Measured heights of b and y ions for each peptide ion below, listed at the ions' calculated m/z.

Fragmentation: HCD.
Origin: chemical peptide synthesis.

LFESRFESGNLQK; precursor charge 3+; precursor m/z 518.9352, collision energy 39
147.113 100 y1
261.160 25 b2
275.171 36 y2
388.255 16 y3
477.234 3 b4
559.320 8 y5
583.302 35 y10^2
584.275 9 b10^2
646.352 18 y6
647.823 73 y11^2
721.357 50 y12^2
922.463 8 y8
1167.543 27 b10

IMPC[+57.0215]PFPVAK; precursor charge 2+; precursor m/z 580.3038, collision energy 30
147.113 9 y1
218.150 5 y2
245.132 12 b2
329.700 1 y6^2
409.715 12 y7^2
414.271 25 y4
458.241 100 y8^2
502.215 8 b4
523.762 6 y9^2
561.340 4 y5
599.268 1 b5
658.392 88 y6
818.423 13 y7
915.476 66 y8
1046.516 1 y9

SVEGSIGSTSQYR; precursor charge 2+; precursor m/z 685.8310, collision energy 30
175.119 13 y1
187.108 40 b2
316.150 6 b3
338.182 4 y2
373.172 9 b4
460.204 4 b5
466.241 6 y3
553.273 12 y4
654.321 16 y5
741.353 23 y6
798.374 100 y7
911.458 25 y8
998.490 18 y9
1055.512 30 y10
1184.554 29 y11

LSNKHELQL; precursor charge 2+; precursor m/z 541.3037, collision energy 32
132.102 22 y1
201.123 36 b2
260.160 34 y2
290.664 4 b5^2
315.166 4 b3
355.185 45 b6^2
373.245 5 y3
411.727 52 b7^2
441.246 14 y7^2
443.261 10 b4
475.756 70 b8^2
484.762 90 y8^2
580.320 13 b5
639.346 29 y5
709.363 100 b6
767.441 14 y6
822.447 79 b7
881.484 26 y7
950.505 17 b8
968.516 36 y8

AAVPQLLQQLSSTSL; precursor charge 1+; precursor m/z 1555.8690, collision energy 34
242.150 24 b3
339.203 100 b4
467.261 8 b5
580.345 59 b6
693.429 20 b7
821.488 28 b8
949.547 7 b9

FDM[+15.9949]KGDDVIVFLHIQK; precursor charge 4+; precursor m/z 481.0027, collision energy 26
147.113 19 y1
263.103 19 b2
263.161 10 y4^2
275.171 9 y2
319.703 8 y5^2
333.211 6 y8^3
355.644 12 b6^2
366.234 1 y9^3
388.255 22 y3
393.237 40 y6^2
410.138 3 b3
413.158 38 b7^2
442.771 75 y7^2
462.692 16 b8^2
499.313 62 y8^2
504.624 3 y13^3
519.234 10 b9^2
525.314 49 y4
538.233 2 b4
548.847 10 y9^2
553.636 32 y14^3
568.768 7 b10^2
591.978 65 y15^3
606.361 9 y10^2
638.398 47 y5
692.385 8 y12^2
710.281 6 b6
756.433 13 y13^2
785.467 100 y6
825.308 40 b7
884.535 58 y7
924.377 41 b8
997.619 7 y8
1037.461 12 b9
1136.529 6 b10

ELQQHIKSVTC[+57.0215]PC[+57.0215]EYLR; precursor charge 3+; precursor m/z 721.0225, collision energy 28
175.119 12 y1
243.134 8 b2
288.203 4 y2
419.200 40 y6^2
439.248 4 b7^2
451.266 6 y3
499.215 21 y7^2
636.310 10 b5
662.838 9 b11^2
706.837 17 y11^2
711.364 20 b12^2
740.340 16 y5
749.394 11 b6
763.379 11 y12^2
831.908 15 y13^2
837.392 100 y6
895.937 8 y14^2
959.967 11 y15^2
997.423 28 y7
1098.471 30 y8
1197.539 5 y9
1284.571 7 y10
1412.666 5 y11

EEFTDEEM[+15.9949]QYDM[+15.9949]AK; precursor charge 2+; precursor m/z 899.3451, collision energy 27
147.113 18 y1
218.150 26 y2
259.092 100 b2
365.185 37 y3
406.161 24 b3
459.688 2 y7^2
480.212 69 y4
507.209 9 b4
524.210 3 y8^2
588.731 3 y9^2
622.235 15 b5
643.276 60 y5
646.245 8 y10^2
696.768 19 y11^2
751.278 9 b6
770.303 47 y12^2
771.334 40 y6
834.824 2 y13^2
880.321 8 b7
918.370 60 y7
1027.356 3 b8
1047.412 60 y8
1155.415 3 b9
1176.455 42 y9
1291.482 71 y10
1318.478 4 b10
1392.529 56 y11
1433.505 1 b11
1539.598 19 y12